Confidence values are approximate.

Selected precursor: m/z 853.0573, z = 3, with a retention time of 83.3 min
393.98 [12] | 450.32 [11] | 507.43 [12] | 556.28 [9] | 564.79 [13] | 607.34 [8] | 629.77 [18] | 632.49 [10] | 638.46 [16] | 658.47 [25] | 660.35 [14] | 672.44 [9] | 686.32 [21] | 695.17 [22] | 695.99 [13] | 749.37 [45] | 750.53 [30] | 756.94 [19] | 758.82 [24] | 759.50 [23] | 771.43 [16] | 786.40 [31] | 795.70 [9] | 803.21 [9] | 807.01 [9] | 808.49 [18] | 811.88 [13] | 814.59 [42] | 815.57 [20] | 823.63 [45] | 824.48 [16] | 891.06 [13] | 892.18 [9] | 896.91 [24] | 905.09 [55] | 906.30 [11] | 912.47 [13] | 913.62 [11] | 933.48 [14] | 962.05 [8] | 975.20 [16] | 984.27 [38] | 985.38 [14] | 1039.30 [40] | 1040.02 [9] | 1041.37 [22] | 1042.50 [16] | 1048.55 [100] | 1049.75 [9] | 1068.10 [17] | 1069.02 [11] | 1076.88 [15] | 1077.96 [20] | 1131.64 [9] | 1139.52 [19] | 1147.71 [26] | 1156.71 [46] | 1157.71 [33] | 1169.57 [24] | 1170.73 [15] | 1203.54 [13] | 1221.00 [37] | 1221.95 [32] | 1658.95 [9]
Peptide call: QRAAC(cam)AQLNDFLQEYGTQGC(cam)QV - 0.99
Formula: C106H165N33O37S2
Theoretical neutral mass: 2556.1486 Da
Error: +0.6 ppm
Intensity explained: 51%
Bond coverage: 15 of 21
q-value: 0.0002
Ions assigned: {"b15(2+)": 905.09, "b20(2+)": 1156.71, "b14(2+)": 823.63, "y7": 749.37, "b14-18(2+)": 814.59, "b18-18(2+)": 1039.30, "b17(2+)": 984.27, "b21(2+)": 1221.00, "b7": 786.40, "b20-18(2+)": 1147.71, "b6": 658.47, "y10": 1169.57, "b13(2+)": 758.82, "y9": 1041.37, "b12(2+)": 695.17, "b11(2+)": 638.46, "b17-18(2+)": 975.20, "y9 isotope": 1042.50, "y10 isotope": 1170.73, "b19(2+)": 1076.88, "b16(2+)": 933.48, "y8": 912.47, "b10(2+)": 564.79, "b9(2+)": 507.43, "b7(2+)": 393.98, "b8(2+)": 450.32}

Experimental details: This one is from Homo sapiens. Experimental condition: material: blood plasma, immunodepleted of 14 abundant proteins. The protease here was trypsin. The peptide ions were fragmented by CID; the mass spectrometer was LTQ Orbitrap Elite. Fragment tolerance: 0.5 m/z.